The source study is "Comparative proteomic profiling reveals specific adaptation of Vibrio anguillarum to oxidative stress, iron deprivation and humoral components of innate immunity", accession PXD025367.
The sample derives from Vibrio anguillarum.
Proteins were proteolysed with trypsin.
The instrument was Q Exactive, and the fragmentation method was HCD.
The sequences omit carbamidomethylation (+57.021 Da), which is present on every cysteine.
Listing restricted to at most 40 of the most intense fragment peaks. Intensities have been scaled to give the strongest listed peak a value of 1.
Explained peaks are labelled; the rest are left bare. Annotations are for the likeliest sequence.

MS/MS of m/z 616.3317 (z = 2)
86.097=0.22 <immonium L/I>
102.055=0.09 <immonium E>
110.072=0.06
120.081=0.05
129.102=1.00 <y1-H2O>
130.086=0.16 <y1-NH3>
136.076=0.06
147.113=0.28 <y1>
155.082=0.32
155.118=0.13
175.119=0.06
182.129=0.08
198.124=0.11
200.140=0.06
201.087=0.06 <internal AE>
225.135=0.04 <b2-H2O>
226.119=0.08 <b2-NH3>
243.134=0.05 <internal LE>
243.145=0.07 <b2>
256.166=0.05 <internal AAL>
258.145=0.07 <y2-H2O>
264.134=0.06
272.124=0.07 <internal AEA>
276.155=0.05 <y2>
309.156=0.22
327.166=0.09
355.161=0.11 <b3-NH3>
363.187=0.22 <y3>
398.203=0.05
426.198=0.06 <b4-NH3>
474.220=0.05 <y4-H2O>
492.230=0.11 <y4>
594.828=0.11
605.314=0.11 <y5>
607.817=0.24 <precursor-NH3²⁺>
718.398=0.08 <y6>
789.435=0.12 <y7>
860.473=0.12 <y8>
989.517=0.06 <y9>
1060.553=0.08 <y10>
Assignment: (carb)-KAEAALLESEK
Conf.: highly likely
Other candidates: nothing close
Calculated mass: 1230.6456 Da | Cleavages seen: 10 of 10 | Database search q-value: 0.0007 | Observed mass: 1230.649 Da | Stretches of unproven order: none